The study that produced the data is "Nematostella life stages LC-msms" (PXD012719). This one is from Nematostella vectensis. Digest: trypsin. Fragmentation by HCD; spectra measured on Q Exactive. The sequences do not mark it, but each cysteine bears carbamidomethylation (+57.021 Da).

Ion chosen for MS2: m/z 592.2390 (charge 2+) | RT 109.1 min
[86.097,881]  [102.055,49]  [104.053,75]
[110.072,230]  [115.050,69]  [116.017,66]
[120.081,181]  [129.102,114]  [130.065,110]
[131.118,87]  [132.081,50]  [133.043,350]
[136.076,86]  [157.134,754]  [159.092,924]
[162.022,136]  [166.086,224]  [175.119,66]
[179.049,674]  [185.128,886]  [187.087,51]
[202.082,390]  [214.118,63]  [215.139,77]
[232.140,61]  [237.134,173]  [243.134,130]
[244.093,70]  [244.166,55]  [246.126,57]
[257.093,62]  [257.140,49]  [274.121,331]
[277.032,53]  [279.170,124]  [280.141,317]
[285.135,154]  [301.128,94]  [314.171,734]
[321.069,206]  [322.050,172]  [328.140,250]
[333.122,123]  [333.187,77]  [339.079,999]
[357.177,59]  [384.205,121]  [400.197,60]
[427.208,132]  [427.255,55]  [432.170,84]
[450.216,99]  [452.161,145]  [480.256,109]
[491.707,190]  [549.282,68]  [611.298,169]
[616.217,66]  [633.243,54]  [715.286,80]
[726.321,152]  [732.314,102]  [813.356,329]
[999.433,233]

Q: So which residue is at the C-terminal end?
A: Cysteine (C).

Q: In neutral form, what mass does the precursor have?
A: 1182.463 Da. Working: subtract the proton mass 1.00728 from the m/z, then multiply by 2.

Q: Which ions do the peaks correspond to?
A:
86.097  imm(L/I)
104.053  imm(M)
133.043  imm(C(cam))
159.092  imm(W)
179.049  y1
202.082  b2
321.069  y2-H2O
333.122  b3
339.079  y2
400.197  internal WNV
432.170  internal NMW
452.161  y3
616.217  b5-NH3
633.243  b5
715.286  b6-NH3
732.314  b6

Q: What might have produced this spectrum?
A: SNMWNVICC
Confidence in the match: 0.99

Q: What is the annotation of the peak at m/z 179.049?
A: Assignment for m/z 179.049: y1, i.e. the last residue (C), charge 1+.